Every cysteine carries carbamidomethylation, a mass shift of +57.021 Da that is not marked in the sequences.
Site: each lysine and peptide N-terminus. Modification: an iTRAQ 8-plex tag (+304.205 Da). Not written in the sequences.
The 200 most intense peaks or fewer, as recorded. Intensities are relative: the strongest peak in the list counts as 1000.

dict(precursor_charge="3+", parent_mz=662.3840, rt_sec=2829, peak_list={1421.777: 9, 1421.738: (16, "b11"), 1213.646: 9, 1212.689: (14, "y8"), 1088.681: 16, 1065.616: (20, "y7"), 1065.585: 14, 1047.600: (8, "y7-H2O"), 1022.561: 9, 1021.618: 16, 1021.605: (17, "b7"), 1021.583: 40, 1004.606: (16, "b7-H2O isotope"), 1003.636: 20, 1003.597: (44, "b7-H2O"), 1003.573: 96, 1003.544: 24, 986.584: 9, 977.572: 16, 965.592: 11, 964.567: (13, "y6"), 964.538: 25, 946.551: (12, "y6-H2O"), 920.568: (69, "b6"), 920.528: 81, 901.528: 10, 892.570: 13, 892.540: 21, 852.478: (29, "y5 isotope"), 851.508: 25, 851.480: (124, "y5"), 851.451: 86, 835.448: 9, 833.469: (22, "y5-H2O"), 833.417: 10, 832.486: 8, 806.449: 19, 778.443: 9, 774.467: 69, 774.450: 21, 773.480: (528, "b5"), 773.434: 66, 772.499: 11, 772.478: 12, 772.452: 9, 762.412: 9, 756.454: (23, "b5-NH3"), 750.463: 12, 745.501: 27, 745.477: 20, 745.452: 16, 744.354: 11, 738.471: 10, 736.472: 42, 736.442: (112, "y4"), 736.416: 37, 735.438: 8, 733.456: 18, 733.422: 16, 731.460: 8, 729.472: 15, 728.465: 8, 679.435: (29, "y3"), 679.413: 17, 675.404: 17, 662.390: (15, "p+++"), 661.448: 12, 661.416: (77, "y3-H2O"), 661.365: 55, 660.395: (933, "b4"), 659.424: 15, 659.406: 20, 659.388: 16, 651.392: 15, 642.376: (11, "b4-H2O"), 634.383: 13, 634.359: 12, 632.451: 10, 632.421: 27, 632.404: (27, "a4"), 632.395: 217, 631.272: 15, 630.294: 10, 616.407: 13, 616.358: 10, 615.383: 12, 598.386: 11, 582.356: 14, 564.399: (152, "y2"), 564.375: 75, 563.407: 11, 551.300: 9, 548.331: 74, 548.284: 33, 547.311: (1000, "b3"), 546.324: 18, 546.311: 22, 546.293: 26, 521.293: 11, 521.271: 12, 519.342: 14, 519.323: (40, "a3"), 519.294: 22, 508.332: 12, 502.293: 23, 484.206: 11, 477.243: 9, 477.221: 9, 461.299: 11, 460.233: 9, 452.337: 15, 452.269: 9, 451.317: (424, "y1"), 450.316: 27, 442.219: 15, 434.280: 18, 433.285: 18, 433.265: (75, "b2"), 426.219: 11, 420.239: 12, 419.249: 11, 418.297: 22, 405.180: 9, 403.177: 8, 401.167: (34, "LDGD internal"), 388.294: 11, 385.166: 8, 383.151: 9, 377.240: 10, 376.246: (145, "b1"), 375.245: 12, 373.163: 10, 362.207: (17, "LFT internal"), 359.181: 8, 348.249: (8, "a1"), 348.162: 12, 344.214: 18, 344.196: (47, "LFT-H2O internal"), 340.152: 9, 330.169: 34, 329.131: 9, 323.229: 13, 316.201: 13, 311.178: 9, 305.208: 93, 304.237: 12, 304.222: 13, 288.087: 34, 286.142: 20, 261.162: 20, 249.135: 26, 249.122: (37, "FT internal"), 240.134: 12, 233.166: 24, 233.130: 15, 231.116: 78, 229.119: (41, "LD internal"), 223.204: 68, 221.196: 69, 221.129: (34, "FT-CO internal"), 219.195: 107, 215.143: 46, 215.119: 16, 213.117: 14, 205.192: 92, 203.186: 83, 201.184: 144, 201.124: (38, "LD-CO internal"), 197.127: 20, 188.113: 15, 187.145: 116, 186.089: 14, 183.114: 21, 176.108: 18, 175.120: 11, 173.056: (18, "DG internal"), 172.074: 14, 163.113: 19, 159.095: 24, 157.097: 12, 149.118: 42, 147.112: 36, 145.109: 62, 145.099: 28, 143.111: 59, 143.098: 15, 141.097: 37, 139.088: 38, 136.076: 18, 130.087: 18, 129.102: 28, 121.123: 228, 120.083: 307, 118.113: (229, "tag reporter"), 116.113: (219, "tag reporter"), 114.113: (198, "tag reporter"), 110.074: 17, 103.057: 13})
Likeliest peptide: AGNILFTLDGDIK, probability 0.99
Monoisotopic mass: 1984.1455 Da; Precursor mass error: -7.7 ppm; Backbone bonds with an ion: 12 of 12; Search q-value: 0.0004; Source protein: non-specific serine/threonine protein kinase (SLK, A0ABI7VZE5); Position in protein: 158-170; Order not fixed by the main ion series: none

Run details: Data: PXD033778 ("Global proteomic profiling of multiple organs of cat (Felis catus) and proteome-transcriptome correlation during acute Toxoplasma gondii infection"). Taxonomy: Felis catus. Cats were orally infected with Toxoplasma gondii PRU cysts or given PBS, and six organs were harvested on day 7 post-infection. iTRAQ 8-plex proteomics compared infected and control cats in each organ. Sample details: time: 7 days post-infection. Digestion of the proteins employed trypsin. For these measurements the instrument was TripleTOF 5600.